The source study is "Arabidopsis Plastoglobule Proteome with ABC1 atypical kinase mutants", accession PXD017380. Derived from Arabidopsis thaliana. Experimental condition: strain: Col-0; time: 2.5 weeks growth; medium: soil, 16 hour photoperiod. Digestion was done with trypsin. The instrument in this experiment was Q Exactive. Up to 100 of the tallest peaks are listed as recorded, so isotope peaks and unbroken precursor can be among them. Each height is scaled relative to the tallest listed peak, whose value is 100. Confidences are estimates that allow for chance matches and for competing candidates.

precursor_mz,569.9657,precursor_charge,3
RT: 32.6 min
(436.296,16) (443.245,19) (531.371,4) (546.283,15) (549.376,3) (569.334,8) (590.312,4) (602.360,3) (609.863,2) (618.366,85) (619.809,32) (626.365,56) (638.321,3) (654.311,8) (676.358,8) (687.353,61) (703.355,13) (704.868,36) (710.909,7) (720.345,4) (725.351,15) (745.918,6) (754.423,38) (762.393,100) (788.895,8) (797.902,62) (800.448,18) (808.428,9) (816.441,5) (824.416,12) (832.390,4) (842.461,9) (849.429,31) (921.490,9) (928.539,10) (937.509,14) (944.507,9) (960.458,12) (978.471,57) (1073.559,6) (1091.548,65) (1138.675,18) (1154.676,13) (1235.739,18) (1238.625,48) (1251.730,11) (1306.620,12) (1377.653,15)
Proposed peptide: LADGLFLESC[Carbamidomethyl]REVAK (confidence 99%)
Modified residues: carbamidomethylation on C10 | Elemental formula: C74H122N20O24S | Mass error: +5.3 ppm | Bonds covered: 9 of 14 | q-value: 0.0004 | Measured neutral mass: 1706.875 Da
Annotation: 602.360 -> y5+, 762.393 -> y6+, 849.429 -> y7+, 978.471 -> y8+, 1091.548 -> y9+, 546.283 -> y9++, 1238.625 -> y10+, 676.358 -> y11++, 704.868 -> y12++, 797.902 -> y14++, 960.458 -> y8-H2O+, 788.895 -> y14-H2O++